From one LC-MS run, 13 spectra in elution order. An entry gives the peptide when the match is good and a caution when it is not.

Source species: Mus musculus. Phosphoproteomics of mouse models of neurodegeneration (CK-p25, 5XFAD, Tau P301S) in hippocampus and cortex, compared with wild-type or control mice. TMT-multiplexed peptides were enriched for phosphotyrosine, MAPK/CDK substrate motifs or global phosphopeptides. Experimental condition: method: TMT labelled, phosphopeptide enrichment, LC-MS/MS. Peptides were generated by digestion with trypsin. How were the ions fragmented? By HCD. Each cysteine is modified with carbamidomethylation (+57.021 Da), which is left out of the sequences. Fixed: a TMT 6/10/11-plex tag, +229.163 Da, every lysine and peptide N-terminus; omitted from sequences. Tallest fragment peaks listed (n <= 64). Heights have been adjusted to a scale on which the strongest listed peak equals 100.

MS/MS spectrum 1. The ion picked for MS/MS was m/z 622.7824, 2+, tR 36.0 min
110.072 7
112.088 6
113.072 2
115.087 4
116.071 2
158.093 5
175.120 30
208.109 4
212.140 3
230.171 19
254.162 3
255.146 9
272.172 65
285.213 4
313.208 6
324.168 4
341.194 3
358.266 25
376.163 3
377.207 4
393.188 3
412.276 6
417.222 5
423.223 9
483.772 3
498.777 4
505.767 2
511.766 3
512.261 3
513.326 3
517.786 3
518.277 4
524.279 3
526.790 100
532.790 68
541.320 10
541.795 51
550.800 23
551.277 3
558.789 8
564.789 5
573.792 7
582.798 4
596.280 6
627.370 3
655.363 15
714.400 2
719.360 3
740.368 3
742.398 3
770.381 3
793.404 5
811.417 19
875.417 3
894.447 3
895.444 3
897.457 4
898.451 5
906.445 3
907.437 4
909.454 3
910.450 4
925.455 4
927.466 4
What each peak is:
112.088 → R-NH3 immonium
158.093 → y1-NH3+
175.120 → y1+
230.171 → whole tag
254.162 → y2-H2O+
255.146 → y2-NH3+
272.172 → y2+
341.194 → y3-H3PO4+
377.207 → b1+
412.276 → b2-CH4SO+
541.320 → b3-CH4SO+
573.792 → precursor-H3PO4++
655.363 → b4-CH4SO+
719.360 → b4+
742.398 → b5-CH4SO+
770.381 → y7-H3PO4+
875.417 → b6-H3PO4+
Matches:
  M[+15.9949]VENSS[+79.9663]PR	0.98

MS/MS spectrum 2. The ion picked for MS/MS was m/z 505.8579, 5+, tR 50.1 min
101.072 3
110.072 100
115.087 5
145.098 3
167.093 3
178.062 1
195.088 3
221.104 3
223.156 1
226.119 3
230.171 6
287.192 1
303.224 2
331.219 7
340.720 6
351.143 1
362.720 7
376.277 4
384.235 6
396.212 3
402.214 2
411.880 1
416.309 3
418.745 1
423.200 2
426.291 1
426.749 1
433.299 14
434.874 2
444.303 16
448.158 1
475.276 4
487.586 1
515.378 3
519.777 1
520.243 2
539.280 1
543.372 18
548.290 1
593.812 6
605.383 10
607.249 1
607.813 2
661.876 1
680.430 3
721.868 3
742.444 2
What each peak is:
101.072 → Q immonium
110.072 → H immonium
167.093 → int. GH-CO
195.088 → int. GH
226.119 → int. PQ
230.171 → whole tag
303.224 → a1+
331.219 → b1+
340.720 → b4++
362.720 → y5-H2O++
376.277 → y1+
384.235 → b5++
416.309 → a2+
418.745 → b6-H3PO4++
423.200 → int. DGHI
426.291 → b2-H2O+
426.749 → y6-H2O++
433.299 → y2+
444.303 → b2+
475.276 → y7-H2O++
515.378 → a3+
519.777 → b8-H3PO4++
520.243 → b12+++
543.372 → b3+
548.290 → b9-H3PO4++
605.383 → y4+
680.430 → b4+
742.444 → y5+
Matches:
  TLVHSS[+79.9663]SDGHIDPQHTAGK	0.75
  TLVHSSS[+79.9663]DGHIDPQHTAGK	0.10
  TLVHS[+79.9663]SSDGHIDPQHTAGK	0.10
Too few site-determining ions to place the modification firmly.

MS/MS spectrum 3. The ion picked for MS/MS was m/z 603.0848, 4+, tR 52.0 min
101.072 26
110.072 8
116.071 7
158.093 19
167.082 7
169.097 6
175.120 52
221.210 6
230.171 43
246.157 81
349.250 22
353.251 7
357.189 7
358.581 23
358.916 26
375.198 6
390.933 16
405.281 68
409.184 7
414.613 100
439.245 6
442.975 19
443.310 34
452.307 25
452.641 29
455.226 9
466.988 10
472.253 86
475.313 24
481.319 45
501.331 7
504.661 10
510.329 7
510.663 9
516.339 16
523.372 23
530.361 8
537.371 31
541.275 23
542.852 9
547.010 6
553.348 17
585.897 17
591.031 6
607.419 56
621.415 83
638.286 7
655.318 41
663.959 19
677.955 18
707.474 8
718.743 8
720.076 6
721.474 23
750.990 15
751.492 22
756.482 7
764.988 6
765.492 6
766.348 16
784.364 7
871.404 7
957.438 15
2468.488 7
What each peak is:
101.072 → Q immonium
158.093 → y1-NH3+
169.097 → int. PA
175.120 → y1+
230.171 → whole tag
246.157 → y2+
357.189 → y3-H2O+
358.581 → b3+++
358.916 → b3+++ isotope
375.198 → y3+
390.933 → b4+++
414.613 → b5+++
452.307 → b6+++
452.641 → b6+++ isotope
455.226 → y4-NH3+
472.253 → y4+
481.319 → b7+++
510.329 → b8+++
510.663 → b8+++ isotope
537.371 → b3++
541.275 → y5-H3PO4+
585.897 → b4++
591.031 → b10+++
621.415 → b5++
655.318 → y6-H3PO4+
677.955 → b6++
721.474 → b7++
756.482 → b8-NH3++
764.988 → b8++
765.492 → b8++ isotope
957.438 → y9-H3PO4+
Matches:
  KKEPAISSQNS[+79.9663]PEAR	0.99

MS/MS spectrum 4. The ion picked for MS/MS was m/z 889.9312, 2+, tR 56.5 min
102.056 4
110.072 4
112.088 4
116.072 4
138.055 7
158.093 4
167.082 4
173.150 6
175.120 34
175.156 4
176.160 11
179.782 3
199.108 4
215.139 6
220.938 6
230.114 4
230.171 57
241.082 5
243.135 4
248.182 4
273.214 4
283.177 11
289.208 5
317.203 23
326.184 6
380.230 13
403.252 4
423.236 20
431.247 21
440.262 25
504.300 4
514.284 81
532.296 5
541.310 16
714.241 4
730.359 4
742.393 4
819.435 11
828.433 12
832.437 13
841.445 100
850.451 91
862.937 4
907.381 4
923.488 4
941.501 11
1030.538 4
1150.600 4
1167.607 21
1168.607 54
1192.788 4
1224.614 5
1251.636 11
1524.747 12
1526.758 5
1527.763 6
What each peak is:
102.056 → E immonium
112.088 → R-NH3 immonium
158.093 → y1-NH3+
175.120 → y1+
230.171 → whole tag
289.208 → a1+
317.203 → b1+
326.184 → y3-NH3+
403.252 → a2+
423.236 → y4-NH3+
431.247 → b2+
440.262 → y4+
514.284 → b3-H3PO4+
541.310 → y5+
907.381 → b6-H2O+
923.488 → y9-H2O+
941.501 → y9+
1167.607 → y11+
Matches:
  SNT[+79.9663]PESIAETPPAR	0.99

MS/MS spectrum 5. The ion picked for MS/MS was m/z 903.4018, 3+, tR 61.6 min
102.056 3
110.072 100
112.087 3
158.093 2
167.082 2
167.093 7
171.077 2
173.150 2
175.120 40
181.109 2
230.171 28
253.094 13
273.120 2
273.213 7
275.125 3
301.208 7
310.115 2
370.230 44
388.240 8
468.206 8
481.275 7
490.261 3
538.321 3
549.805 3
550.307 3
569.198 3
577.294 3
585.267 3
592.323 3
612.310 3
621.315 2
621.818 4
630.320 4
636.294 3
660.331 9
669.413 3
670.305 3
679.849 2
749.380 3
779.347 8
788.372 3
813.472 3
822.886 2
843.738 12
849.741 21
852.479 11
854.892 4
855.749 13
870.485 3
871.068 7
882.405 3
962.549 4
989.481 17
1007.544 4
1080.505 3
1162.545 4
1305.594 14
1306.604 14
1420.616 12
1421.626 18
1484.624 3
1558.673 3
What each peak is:
102.056 → E immonium
110.072 → H immonium
112.087 → R-NH3 immonium
158.093 → y1-NH3+
175.120 → y1+
230.171 → whole tag
253.094 → int. HD
273.120 → y2-NH3+
273.213 → a1+
275.125 → int. HH
301.208 → b1+
310.115 → int. HDG
370.230 → b2-H3PO4+
468.206 → b2+
490.261 → y4+
538.321 → b4-H3PO4+
577.294 → y5+
621.315 → b11-H3PO4++
636.294 → b4+
660.331 → y6-CH4SO+
670.305 → b11++
749.380 → b5+
822.886 → b16-H3PO4++
852.479 → b8-H3PO4+
1305.594 → y13-CH4SO+
1306.604 → y13-CH4SO+ isotope
1420.616 → y14-CH4SO+
1421.626 → y14-CH4SO+ isotope
1484.624 → y14+
Matches:
  AS[+79.9663]PALGSGHHDGSGDSLEM[+15.9949]SSLDR	0.80
  ASPALGSGHHDGSGDS[+79.9663]LEM[+15.9949]SSLDR	0.05
Too few site-determining ions to place the modification firmly.

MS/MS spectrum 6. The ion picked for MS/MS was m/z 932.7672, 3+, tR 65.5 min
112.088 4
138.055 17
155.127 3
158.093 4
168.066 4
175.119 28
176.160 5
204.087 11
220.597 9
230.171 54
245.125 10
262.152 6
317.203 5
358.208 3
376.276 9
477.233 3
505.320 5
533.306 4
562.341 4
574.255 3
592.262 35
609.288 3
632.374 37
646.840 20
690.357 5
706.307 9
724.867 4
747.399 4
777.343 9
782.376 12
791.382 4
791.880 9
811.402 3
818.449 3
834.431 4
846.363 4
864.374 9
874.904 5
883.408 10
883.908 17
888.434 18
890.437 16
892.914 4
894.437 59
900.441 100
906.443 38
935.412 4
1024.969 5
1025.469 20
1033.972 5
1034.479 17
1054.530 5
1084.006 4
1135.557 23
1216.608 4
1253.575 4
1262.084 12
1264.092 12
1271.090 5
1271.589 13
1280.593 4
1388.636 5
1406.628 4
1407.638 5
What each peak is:
112.088 → R-NH3 immonium
158.093 → y1-NH3+
175.119 → y1+
230.171 → whole tag
245.125 → y2-NH3+
262.152 → y2+
317.203 → b1+
358.208 → y3-NH3+
477.233 → b2+
533.306 → y5+
574.255 → b3-H2O+
592.262 → b3+
632.374 → y6+
646.840 → b8++
690.357 → b9++
706.307 → b4+
724.867 → b10-H3PO4++
747.399 → y7+
777.343 → b5+
782.376 → b11-H3PO4++
834.431 → y8+
846.363 → b6-H2O+
864.374 → b6+
883.408 → b13-H3PO4++
883.908 → b13-H3PO4++ isotope
935.412 → b7+
1033.972 → b16-H3PO4++
1135.557 → y11+
Matches:
  SCDNASAKSS[+79.9663]DSDVSDVSAISR	0.90
  SCDNASAKS[+79.9663]SDSDVSDVSAISR	0.05
Too few site-determining ions to place the modification firmly.

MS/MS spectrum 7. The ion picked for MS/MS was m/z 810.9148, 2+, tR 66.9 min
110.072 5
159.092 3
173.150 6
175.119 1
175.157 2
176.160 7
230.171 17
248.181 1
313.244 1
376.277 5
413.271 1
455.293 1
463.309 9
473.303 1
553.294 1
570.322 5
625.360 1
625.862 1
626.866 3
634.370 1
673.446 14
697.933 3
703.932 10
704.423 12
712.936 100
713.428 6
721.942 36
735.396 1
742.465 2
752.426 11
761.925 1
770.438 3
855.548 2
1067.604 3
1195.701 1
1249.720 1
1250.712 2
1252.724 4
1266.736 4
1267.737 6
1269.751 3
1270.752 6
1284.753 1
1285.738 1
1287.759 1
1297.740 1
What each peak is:
230.171 → whole tag
376.277 → y1+
455.293 → b2-H3PO4+
463.309 → y2+
570.322 → b3-H3PO4+
673.446 → y4+
742.465 → y5-H3PO4+
761.925 → precursor-H3PO4++
855.548 → y6-H3PO4+
Matches:
  S[+79.9663]RDLS[+79.9663]PISK	0.90

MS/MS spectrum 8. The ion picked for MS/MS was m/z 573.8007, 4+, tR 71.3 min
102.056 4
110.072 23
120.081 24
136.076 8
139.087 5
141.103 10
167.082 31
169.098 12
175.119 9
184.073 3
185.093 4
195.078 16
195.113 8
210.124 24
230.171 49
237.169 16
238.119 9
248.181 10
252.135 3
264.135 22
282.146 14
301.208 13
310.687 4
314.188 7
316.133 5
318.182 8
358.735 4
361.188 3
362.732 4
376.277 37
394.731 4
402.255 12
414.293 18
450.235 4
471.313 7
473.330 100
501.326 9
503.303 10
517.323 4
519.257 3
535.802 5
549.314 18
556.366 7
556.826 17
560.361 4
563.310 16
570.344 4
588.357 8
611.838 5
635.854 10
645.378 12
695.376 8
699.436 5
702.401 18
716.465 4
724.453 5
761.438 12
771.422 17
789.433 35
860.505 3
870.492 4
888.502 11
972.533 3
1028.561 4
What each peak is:
141.103 → int. PA-CO
167.082 → int. PS-H2O
169.098 → int. PA
185.093 → int. PS
195.113 → int. PP
230.171 → whole tag
237.169 → y2++
264.135 → int. PPS-H2O
282.146 → int. PPS
301.208 → b1+
310.687 → y3++
316.133 → int. PAM[+15.9949]
362.732 → y5-CH4SO++
376.277 → y1+
394.731 → y5++
414.293 → b2+
450.235 → int. PPSPA
473.330 → y2+
501.326 → b3+
556.366 → y3-CH4SO+
560.361 → a4+
570.344 → b4-H2O+
588.357 → b4+
645.378 → b5+
702.401 → b6+
724.453 → y5-CH4SO+
761.438 → a7+
771.422 → b7-H2O+
789.433 → b7+
860.505 → a8+
870.492 → b8-H2O+
888.502 → b8+
972.533 → y7+
1028.561 → b10-H3PO4+
Matches:
  ALSSGGSVAS[+79.9663]PPPSPAM[+15.9949]PK	0.98

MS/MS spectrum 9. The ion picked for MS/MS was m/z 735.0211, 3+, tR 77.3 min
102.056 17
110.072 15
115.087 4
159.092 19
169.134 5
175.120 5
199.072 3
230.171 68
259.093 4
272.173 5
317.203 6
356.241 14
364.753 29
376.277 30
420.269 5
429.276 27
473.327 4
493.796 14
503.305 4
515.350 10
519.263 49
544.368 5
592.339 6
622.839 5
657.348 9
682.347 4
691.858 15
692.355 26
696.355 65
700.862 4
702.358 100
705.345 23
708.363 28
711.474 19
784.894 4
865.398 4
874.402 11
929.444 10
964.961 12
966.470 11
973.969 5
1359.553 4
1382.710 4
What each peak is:
102.056 → E immonium
159.092 → W immonium
230.171 → whole tag
259.093 → int. EE
317.203 → b1+
356.241 → y4-NH3++
364.753 → y4++
376.277 → y1+
420.269 → y5-H2O++
429.276 → y5++
493.796 → y6++
515.350 → y2-NH3+
519.263 → b3+
622.839 → y8++
657.348 → y9-H3PO4++
700.862 → y10-H3PO4++
702.358 → precursor-H3PO4+++
705.345 → b4+
711.474 → y4-NH3+
865.398 → b13-H3PO4++
Matches:
  SSDWSS[+79.9663]EEEEPVRK	0.95

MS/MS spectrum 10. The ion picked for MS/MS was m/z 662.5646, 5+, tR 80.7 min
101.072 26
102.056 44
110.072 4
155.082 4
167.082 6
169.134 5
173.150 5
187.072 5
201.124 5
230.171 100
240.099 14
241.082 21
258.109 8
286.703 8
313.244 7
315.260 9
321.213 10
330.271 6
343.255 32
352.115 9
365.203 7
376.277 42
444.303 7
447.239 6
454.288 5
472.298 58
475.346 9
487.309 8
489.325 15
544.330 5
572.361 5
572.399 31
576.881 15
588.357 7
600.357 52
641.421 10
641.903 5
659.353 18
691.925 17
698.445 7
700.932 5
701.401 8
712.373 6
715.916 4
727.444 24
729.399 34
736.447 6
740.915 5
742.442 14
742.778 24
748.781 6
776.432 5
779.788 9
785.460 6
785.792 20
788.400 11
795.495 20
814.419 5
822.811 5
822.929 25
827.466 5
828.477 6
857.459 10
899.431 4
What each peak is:
101.072 → Q immonium
102.056 → E immonium
155.082 → int. PG
187.072 → int. EG
230.171 → whole tag
240.099 → int. EQ-H2O
258.109 → int. EQ
286.703 → y3++
315.260 → a1+
321.213 → y4-H3PO4++
343.255 → b1+
376.277 → y1+
444.303 → a2+
447.239 → y6++
454.288 → b2-H2O+
472.298 → b2+
475.346 → y2+
487.309 → int. EK
544.330 → int. GEK
572.361 → a3+
572.399 → y3+
576.881 → y7-H3PO4++
588.357 → int. TEK
600.357 → b3+
641.421 → y4-H3PO4+
691.925 → y9-H3PO4++
698.445 → y5-H3PO4+
701.401 → a4+
712.373 → b4-NH3+
727.444 → y10-H3PO4++
729.399 → b4+
740.915 → y9++
776.432 → y10++
795.495 → y6-H3PO4+
814.419 → b10-NH3++
822.929 → b10++
857.459 → b5+
Matches:
  LEQEQEGEKDIATEKPGS[+79.9663]PVK	0.99

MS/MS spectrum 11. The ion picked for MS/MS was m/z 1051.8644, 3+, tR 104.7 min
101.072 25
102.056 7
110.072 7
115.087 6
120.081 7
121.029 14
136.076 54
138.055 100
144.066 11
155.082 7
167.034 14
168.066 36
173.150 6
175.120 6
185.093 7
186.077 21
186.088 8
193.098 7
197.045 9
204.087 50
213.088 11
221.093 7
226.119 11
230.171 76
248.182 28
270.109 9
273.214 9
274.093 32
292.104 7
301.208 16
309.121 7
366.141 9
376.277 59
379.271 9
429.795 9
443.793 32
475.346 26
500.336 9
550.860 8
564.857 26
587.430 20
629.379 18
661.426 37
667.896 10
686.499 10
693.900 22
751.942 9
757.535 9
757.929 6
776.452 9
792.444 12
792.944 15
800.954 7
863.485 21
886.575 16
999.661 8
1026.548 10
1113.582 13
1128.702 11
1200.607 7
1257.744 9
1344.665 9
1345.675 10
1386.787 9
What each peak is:
101.072 → Q immonium
102.056 → E immonium
136.076 → Y immonium
186.088 → int. QG
230.171 → whole tag
376.277 → y1+
379.271 → b3++
443.793 → b4++
475.346 → y2+
500.336 → b5++
564.857 → b6++
587.430 → b1+
629.379 → b7++
661.426 → y3+
686.499 → b2+
693.900 → b8++
757.535 → b3+
757.929 → b9++
776.452 → y4+
792.444 → b10-H3PO4++
792.944 → b10-H3PO4++ isotope
863.485 → y5+
886.575 → b4+
999.661 → b5+
1026.548 → y6+
1113.582 → y7+
1128.702 → b6+
1200.607 → y8+
1257.744 → b7+
1344.665 → y10+
1345.675 → y10+ isotope
1386.787 → b8+
Matches:
  KVAELEEEQS[+79.9663]QGSSSYSDWVK	0.98

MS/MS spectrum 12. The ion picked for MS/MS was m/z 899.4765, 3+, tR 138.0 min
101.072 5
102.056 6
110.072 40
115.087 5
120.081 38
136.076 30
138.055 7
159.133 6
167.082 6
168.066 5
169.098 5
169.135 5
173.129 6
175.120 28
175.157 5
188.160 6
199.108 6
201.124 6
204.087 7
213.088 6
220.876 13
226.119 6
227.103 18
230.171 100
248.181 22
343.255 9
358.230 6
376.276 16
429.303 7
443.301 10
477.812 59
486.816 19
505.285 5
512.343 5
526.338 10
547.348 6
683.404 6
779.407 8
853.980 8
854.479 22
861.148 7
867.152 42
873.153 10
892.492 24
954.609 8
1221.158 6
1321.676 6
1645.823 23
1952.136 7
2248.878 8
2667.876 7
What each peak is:
101.072 → Q immonium
102.056 → E immonium
120.081 → F immonium
175.120 → y1+
230.171 → whole tag
358.230 → b1+
443.301 → b4++
477.812 → b5-H3PO4++
526.338 → b6-H3PO4++
779.407 → y7+
853.980 → b12-H3PO4++
892.492 → y8+
954.609 → b5-H3PO4+
1321.676 → y12+
Matches:
  QGLKS[+79.9663]PPESLNDLGAFESLR	0.90

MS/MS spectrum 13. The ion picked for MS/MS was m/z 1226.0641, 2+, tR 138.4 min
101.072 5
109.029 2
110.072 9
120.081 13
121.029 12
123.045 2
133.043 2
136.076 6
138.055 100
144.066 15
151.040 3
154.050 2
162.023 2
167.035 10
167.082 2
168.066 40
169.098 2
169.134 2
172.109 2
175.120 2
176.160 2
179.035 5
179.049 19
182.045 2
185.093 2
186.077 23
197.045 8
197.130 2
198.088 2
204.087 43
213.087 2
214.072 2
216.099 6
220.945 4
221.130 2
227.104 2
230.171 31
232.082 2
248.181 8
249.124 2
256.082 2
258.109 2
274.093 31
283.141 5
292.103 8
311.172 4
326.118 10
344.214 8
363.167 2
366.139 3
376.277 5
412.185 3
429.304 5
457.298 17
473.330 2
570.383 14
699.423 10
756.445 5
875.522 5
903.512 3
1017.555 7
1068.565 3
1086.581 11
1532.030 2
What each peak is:
101.072 → Q immonium
120.081 → F immonium
133.043 → C(cam) immonium
179.049 → y1+
230.171 → whole tag
283.141 → int. PGQ
326.118 → y2+
344.214 → b1+
363.167 → int. NTF
412.185 → int. PGQE
429.304 → a2+
457.298 → b2+
570.383 → b3+
699.423 → b4+
756.445 → b5+
875.522 → a6+
903.512 → b6+
1017.555 → b7+
1086.581 → b8-H3PO4+
Matches:
  NLIEGFNS[+79.9663]PGQETTLNTFC	0.70
  NLIEGFNSPGQETT[+79.9663]LNTFC	0.10
  NLIEGFNSPGQET[+79.9663]TLNTFC	0.10
  NLIEGFNSPGQETTLNT[+79.9663]FC	0.05
Too few site-determining ions to place the modification firmly.